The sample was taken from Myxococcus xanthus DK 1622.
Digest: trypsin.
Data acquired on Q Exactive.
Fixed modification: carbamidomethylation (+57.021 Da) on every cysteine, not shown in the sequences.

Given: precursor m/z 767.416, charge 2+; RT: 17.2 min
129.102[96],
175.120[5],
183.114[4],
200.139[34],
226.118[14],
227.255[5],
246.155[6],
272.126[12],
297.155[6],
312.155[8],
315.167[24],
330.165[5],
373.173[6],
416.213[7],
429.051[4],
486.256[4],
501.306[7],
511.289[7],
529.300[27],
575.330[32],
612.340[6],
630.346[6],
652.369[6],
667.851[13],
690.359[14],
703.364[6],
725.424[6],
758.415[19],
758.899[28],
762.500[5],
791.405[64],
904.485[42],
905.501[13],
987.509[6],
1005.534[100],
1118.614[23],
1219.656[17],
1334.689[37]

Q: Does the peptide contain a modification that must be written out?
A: None to report.

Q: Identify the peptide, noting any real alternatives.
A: AKDTLTITDNRTGK
Estimated confidence: 99%

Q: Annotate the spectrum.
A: 129.102 -> y1-H2O | 183.114 -> b2-NH3 | 200.139 -> b2 | 297.155 -> b3-H2O | 312.155 -> DTL-H2O internal | 315.167 -> b3 | 330.165 -> DTL internal | 416.213 -> b4 | 501.306 -> a5 | 511.289 -> b5-H2O | 529.300 -> b5 | 575.330 -> y5 | 612.340 -> b6-H2O | 630.346 -> b6 | 667.851 -> y12^2 | 690.359 -> y6 | 725.424 -> b7-H2O | 758.415 -> precursor-H2O^2 | 758.899 -> precursor-NH3^2 | 791.405 -> y7 | 904.485 -> y8 | 987.509 -> y9-H2O | 1005.534 -> y9 | 1118.614 -> y10 | 1219.656 -> y11 | 1334.689 -> y12

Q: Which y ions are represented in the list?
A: y5, y6, y7, y8, y9, y10, y11 and y12.

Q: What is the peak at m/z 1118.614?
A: At m/z 1118.614: y10, corresponding to the last 10 residues (LTITDNRTGK), charge 1+.